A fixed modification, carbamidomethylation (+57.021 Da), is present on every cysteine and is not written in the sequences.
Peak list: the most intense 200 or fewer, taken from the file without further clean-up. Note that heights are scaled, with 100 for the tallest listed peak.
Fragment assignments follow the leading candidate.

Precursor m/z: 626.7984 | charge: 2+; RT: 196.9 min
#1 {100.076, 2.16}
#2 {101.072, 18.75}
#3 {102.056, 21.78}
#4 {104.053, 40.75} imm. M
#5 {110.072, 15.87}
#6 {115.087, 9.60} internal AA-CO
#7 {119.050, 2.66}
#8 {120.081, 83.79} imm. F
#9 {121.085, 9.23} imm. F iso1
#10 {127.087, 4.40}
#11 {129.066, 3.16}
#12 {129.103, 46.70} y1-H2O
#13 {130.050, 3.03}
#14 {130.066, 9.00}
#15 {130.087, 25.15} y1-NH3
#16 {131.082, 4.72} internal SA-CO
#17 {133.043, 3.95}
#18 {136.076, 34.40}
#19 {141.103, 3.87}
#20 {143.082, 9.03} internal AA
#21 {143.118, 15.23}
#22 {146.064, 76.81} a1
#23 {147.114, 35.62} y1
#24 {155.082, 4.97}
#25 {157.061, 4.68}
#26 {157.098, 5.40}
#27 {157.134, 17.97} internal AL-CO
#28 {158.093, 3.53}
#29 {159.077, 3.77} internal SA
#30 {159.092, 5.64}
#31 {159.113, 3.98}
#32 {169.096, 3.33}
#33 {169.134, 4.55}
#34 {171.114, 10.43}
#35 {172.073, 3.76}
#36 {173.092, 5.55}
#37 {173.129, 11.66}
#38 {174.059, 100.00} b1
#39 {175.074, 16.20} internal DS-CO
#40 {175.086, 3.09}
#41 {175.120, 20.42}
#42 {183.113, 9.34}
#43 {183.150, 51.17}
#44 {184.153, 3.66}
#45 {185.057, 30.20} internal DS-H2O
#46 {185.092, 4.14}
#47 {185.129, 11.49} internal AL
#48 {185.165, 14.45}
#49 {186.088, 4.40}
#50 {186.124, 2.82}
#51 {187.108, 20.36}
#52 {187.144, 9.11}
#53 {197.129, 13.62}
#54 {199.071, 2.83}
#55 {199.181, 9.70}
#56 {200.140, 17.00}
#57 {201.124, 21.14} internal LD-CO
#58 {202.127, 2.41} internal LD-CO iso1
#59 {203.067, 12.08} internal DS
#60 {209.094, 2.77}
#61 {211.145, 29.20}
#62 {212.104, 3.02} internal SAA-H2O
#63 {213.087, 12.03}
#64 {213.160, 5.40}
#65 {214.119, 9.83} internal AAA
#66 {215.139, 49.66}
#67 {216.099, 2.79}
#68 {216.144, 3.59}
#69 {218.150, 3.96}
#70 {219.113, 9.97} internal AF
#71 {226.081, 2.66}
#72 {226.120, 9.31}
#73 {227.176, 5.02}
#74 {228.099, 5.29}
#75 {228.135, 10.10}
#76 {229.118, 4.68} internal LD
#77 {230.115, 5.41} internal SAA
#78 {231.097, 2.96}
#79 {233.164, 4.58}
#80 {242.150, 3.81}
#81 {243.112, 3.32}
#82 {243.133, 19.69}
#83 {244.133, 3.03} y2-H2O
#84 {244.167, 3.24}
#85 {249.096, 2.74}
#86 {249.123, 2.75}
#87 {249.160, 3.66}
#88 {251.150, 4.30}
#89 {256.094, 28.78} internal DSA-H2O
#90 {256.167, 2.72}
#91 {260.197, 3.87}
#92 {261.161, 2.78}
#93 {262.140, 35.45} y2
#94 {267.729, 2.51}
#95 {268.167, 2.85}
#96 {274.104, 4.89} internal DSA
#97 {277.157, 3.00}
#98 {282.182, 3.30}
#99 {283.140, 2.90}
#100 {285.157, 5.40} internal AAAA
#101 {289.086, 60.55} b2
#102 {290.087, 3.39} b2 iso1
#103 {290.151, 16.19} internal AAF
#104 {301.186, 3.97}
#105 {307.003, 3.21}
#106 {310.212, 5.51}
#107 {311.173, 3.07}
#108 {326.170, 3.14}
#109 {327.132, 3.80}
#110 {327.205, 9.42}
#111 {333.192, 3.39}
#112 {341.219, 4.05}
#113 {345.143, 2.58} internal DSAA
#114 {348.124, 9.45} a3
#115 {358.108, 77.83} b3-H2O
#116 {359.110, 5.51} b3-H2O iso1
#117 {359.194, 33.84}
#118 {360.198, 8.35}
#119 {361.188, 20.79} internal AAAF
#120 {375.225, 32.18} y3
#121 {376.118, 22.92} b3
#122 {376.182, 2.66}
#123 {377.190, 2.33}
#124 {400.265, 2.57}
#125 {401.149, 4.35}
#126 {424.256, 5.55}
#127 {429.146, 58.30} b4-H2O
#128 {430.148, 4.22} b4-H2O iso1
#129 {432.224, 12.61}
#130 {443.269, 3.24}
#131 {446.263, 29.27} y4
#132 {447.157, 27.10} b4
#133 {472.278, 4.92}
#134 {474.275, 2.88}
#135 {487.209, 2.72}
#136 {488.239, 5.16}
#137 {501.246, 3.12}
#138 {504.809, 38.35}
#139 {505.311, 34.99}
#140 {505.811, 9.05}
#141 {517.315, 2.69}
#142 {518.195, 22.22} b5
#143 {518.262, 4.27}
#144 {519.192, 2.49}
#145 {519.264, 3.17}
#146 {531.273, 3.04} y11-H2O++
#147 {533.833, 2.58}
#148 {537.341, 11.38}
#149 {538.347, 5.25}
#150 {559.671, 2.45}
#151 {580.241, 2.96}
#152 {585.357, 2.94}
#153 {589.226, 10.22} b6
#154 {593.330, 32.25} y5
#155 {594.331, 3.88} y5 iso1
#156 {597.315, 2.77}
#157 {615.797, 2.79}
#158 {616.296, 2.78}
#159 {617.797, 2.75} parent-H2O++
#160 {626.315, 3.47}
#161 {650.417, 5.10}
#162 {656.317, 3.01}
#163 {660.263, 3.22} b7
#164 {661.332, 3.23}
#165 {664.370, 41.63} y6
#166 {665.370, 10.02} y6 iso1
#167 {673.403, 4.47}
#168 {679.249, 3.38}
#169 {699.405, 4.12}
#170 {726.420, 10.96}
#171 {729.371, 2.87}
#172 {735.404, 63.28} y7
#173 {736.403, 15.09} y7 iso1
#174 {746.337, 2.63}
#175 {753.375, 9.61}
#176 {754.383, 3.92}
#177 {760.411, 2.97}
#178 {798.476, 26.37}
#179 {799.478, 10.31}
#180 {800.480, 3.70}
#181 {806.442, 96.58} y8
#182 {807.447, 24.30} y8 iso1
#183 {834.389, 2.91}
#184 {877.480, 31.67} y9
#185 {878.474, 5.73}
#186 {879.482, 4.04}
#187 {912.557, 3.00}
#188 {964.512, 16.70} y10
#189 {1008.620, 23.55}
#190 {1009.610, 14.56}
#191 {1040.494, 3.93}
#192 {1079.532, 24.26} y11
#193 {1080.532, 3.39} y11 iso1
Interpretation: [+42.0106]-MDSAAAAFALDK
How sure: 99%
PTMs: acetylation on the N-terminus | Chemical formula: C54H85N13O19S | Calculated mass: 1251.5805 Da | Bonds covered: 11 of 11 | Protein: Paired mesoderm homeobox protein 2 (PRRX2, Q99811) | Protein positions: 1-12 | Species: Homo sapiens

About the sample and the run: Material from Homo sapiens was analysed. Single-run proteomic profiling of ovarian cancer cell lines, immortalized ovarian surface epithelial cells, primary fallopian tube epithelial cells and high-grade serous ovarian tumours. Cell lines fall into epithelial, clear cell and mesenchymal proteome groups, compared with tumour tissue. The sample: material: cell line; strain: IGROV1. Proteins were digested with trypsin. The data were collected using HCD fragmentation.